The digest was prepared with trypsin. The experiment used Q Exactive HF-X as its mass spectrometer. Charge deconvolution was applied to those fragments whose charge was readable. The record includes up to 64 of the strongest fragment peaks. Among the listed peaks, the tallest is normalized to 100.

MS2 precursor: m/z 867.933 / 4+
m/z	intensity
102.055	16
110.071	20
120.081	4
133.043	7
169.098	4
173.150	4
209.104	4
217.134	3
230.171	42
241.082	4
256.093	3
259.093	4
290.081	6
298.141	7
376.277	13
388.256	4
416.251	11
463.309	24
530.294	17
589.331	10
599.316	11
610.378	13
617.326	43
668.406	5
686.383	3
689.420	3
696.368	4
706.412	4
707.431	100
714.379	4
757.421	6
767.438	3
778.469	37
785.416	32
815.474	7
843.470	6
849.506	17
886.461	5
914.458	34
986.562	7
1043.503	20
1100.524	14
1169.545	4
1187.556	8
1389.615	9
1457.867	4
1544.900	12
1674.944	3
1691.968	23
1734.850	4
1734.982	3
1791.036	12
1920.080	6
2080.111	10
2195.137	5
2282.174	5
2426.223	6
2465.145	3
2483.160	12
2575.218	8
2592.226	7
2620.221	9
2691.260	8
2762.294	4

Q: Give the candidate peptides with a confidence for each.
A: [+229.1629]-WNSPAEEGSSDC[+57.0215]EVFSK[+229.1629]NHAAPFSK[+229.1629], 99%

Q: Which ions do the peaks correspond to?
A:
y1 +K[+229.1629]: 376.277
y2 +S: 463.309
y3 +F: 610.378
y4 +P: 707.431
y5 +A: 778.469
y6 +A: 849.506
y7 +H: 986.562
y9 +K[+229.1629]N: 1457.867
y10 +S: 1544.900
y11 +F: 1691.968
y12 +V: 1791.036
y13 +E: 1920.080
y14 +C[+57.0215]: 2080.111
y15 +D: 2195.137
y16 +S: 2282.174
y18 +GS: 2426.223
b1 +[+229.1629]-W: 416.251
b2 +N: 530.294
b3 +S: 617.326
b4 +P: 714.379
b5 +A: 785.416
b6 +E: 914.458
b7 +E: 1043.503
b8 +G: 1100.524
b9 +S: 1187.556
b11 +SD: 1389.615
b18: 2483.160
b19 +H: 2620.221
b20 +A: 2691.260
b21 +A: 2762.294
y4-H2O: 689.420
y11-NH3: 1674.944
b3-H2O: 599.316
b4-H2O: 696.368
b9-H2O: 1169.545
b18-H2O: 2465.145
a1: 388.256
a3: 589.331
a4: 686.383
a5: 757.421
a6: 886.461
a19: 2592.226
internal-PA: 169.098
internal-HA: 209.104
internal-EE-H2O: 241.082
internal-EE: 259.093
internal-C[+57.0215]E: 290.081
internal-PAE: 298.141
internal-FSK[+229.1629]N: 706.412
E immonium: 102.055
H immonium: 110.071
F immonium: 120.081
C(cam) immonium: 133.043
intact tag: 230.171